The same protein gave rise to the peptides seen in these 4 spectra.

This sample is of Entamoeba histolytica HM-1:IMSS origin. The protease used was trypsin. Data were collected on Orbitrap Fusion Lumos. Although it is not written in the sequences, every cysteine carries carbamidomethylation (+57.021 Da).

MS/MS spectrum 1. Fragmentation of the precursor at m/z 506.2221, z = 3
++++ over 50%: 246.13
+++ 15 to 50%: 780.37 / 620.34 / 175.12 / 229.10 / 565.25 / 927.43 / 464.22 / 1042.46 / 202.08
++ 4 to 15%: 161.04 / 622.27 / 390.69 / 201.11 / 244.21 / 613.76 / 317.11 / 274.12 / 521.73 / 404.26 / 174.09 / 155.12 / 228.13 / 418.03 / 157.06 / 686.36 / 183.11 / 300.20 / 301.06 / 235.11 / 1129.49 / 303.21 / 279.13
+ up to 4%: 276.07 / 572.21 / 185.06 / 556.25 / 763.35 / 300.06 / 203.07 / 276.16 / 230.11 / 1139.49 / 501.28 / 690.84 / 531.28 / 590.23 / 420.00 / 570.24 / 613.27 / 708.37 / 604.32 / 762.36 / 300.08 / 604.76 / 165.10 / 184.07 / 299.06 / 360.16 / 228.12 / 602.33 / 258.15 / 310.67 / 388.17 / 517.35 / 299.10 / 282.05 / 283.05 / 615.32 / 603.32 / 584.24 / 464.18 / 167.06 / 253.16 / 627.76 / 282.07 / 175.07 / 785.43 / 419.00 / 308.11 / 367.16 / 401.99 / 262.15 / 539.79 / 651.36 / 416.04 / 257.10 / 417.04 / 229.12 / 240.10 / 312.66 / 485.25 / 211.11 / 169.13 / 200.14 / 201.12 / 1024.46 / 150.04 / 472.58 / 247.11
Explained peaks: a2 = 246.13, y6 = 780.37, y5 = 620.34, y1 = 175.12, y9 2+ = 565.25, y7 = 927.43, y7 2+ = 464.22, y8 = 1042.46, internal-NS = 202.08, y10 2+ = 622.27, y6 2+ = 390.69, y10-NH3 2+ = 613.76, internal-NSD = 317.11, b2 = 274.12, y8 2+ = 521.73, y3 = 404.26, internal-NS-CO = 174.09, y9 = 1129.49, y2 = 303.21, internal-CD = 276.07, b5-H2O = 572.21, internal-SD-H2O = 185.06, y9-H2O 2+ = 556.25, y6-NH3 = 763.35, internal-SD = 203.07, b5 = 590.23, y10-H2O 2+ = 613.27, y6-H2O = 762.36, internal-NS-H2O = 184.07, y5-H2O = 602.33, y5 2+ = 310.67, b3 = 388.17, internal-NSD-H2O = 299.10, internal-NSDF = 464.18, y4 2+ = 253.16, internal-SD-CO = 175.07, internal-FC = 308.11, y8-H2O = 1024.46
Ranked matches:
1. CINSDFCDTTKR (prob. 0.99)
Looks chimeric with: INVANPATGR (2+, m/z 506.78): b2 = 228.13, y5 = 501.28, y6 = 615.32, y7 = 686.36, y8 = 785.43

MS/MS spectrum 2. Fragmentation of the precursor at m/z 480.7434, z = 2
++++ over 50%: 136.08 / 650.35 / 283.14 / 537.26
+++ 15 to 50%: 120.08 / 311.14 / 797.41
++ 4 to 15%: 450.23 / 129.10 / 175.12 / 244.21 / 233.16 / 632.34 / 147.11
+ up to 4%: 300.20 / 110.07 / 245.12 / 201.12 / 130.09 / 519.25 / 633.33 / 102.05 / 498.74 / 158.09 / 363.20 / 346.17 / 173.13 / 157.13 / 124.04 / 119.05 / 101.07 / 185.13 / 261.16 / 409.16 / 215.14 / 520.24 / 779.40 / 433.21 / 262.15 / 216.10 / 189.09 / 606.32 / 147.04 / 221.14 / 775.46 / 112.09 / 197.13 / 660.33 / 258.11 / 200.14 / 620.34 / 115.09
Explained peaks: imm. Y = 136.08, y6 = 650.35, a2 = 283.14, y5 = 537.26, imm. F = 120.08, b2 = 311.14, y7 = 797.41, y4 = 450.23, y1 = 175.12, internal-FI-CO = 233.16, y6-H2O = 632.34, y2-NH3 = 245.12, internal-IS = 201.12, y5-H2O = 519.25, y1-NH3 = 158.09, y3 = 363.20, y3-NH3 = 346.17, internal-IS-CO = 173.13, internal-FI = 261.16, y5-NH3 = 520.24, y7-H2O = 779.40, y4-NH3 = 433.21, y2 = 262.15, internal-ST = 189.09, imm. R-NH3 = 112.09
Ranked matches:
1. YFISSTSR (prob. 0.99)

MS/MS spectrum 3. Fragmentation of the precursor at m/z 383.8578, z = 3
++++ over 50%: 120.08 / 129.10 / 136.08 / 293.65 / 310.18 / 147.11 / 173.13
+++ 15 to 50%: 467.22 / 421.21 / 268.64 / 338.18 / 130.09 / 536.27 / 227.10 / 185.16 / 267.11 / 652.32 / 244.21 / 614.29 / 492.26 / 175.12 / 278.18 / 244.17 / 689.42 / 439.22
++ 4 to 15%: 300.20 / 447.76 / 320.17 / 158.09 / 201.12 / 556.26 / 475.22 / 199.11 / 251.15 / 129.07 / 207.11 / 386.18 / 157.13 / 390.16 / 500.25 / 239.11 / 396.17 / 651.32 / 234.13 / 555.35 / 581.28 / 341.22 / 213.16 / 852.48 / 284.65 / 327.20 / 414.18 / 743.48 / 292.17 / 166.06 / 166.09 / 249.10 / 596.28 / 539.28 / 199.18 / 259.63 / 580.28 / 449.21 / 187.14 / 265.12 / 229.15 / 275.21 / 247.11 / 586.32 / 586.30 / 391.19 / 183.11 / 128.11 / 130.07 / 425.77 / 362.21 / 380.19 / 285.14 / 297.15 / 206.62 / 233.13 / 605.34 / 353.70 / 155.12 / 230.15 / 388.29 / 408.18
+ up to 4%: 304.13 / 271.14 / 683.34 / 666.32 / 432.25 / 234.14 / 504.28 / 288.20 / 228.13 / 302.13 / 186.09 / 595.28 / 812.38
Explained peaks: imm. F = 120.08, y1-H2O = 129.10, imm. Y = 136.08, y2 = 310.18, y1 = 147.11, a2 = 173.13, b4 = 467.22, y3-H2O = 421.21, y4 2+ = 268.64, b3 = 338.18, y1-NH3 = 130.09, y4 = 536.27, internal-PE = 227.10, internal-HE = 267.11, b5 = 614.29, y3 = 439.22, b3-H2O = 320.17, b2 = 201.12, y7 2+ = 475.22, internal-PE-CO = 199.11, internal-IH = 251.15, internal-PEY = 390.16, internal-HE-CO = 239.11, internal-HEF-H2O = 396.17, internal-HEF = 414.18, y2-H2O = 292.17, internal-HE-H2O = 249.10, b5-H2O = 596.28, y4-H2O 2+ = 259.63, b4-H2O = 449.21, b2-H2O = 183.11, internal-IHE = 380.19, y5 = 683.34, y6 = 812.38
Ranked matches:
1. SIHEFPEYK (prob. 0.99)

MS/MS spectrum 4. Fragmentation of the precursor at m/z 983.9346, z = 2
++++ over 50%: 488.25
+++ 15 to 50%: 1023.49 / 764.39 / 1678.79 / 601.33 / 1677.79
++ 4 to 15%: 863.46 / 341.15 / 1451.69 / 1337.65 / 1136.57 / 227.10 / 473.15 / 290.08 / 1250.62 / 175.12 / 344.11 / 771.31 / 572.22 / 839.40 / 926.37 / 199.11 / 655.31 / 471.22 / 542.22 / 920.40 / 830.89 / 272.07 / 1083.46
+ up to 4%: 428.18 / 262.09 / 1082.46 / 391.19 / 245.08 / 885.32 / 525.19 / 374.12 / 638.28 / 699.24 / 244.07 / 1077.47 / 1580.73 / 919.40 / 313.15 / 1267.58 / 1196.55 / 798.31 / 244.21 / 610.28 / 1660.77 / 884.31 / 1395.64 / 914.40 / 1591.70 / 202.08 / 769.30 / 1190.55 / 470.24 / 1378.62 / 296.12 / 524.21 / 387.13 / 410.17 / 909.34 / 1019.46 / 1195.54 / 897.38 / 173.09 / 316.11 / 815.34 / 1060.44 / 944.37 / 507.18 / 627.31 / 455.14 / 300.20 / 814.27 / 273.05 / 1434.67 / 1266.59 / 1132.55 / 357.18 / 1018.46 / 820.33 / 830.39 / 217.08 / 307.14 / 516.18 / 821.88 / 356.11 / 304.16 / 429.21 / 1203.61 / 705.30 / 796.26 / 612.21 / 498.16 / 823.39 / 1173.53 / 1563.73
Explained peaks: y4 = 488.25, y8 = 1023.49, y6 = 764.39, y14 isotope = 1678.79, y5 = 601.33, y14 = 1677.79, y7 = 863.46, internal-PEN = 341.15, y12 = 1451.69, y11 = 1337.65, y9 = 1136.57, internal-PE = 227.10, b2 = 290.08, y10 = 1250.62, y1 = 175.12, y14 2+ = 839.40, b8-H2O = 926.37, internal-PE-CO = 199.11, internal-PENSNL = 655.31, y4-NH3 = 471.22, internal-PENSN = 542.22, y14-NH3 2+ = 830.89, b2-H2O = 272.07, internal-PENS = 428.18, a2 = 262.09, y3 = 391.19, b6-H2O = 699.24, y13 = 1580.73, y14-NH3 = 1660.77, internal-NS = 202.08, y4-H2O = 470.24, b3 = 387.13, b8 = 944.37, b7-NH3 = 814.27, y12-NH3 = 1434.67, y14-H2O 2+ = 830.39, internal-SE = 217.08, b4 = 516.18, y2 = 304.16, internal-NSNL = 429.21, b5-H2O = 612.21, b4-H2O = 498.16
Ranked matches:
1. ECPENSNLCVYIPSER (prob. 0.99)

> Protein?
Peptidase C1A papain C-terminal domain-containing protein (EHI_127030, C4LWX8).

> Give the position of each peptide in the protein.
ECPENSNLCVYIPSER (211-226), CINSDFCDTTKR (355-366), YFISSTSR (367-374), SIHEFPEYK (481-489).

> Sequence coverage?
A total of 45 of 503 residues (9%).